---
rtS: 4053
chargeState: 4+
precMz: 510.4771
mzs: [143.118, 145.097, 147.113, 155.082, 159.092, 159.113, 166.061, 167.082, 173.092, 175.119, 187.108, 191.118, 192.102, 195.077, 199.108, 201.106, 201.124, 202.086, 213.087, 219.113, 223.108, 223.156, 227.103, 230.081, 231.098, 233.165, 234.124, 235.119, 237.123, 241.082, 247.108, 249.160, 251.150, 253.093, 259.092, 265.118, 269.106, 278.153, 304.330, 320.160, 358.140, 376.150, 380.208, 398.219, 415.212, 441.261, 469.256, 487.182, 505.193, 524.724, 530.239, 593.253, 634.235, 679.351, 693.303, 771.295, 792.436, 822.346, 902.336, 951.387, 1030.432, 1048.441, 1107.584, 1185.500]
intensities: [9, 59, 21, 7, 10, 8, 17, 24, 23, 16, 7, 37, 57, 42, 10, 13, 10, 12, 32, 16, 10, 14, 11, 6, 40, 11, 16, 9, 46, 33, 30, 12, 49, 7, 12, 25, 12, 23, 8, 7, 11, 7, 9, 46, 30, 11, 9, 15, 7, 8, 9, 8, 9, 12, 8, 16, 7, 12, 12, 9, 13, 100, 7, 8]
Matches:
1. EEYTAFLHPEEYDHMK, 0.99
PTMs: none | Matched intensity: 36% | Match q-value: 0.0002 | Measured neutral mass: 2037.879 Da | Residues the ladder does not order: Y3-L7
Peak annotations: 147.113 -> y1; 231.098 -> a2; 241.082 -> b2-H2O; 259.092 -> b2; 278.153 -> y2; 320.160 -> int(TAF); 398.219 -> int(FLH); 415.212 -> y3; 469.256 -> int(AFLH); 505.193 -> b4-H2O; 524.724 -> y8++; 530.239 -> y4; 593.253 -> y9++; 634.235 -> int(PEEYD); 693.303 -> y5; 771.295 -> int(PEEYDH); 822.346 -> y6; 951.387 -> y7; 1030.432 -> y8-H2O; 1048.441 -> y8; 1185.500 -> y9

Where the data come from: The protein sample was treated with trypsin for digestion. Instrument of acquisition: Q Exactive.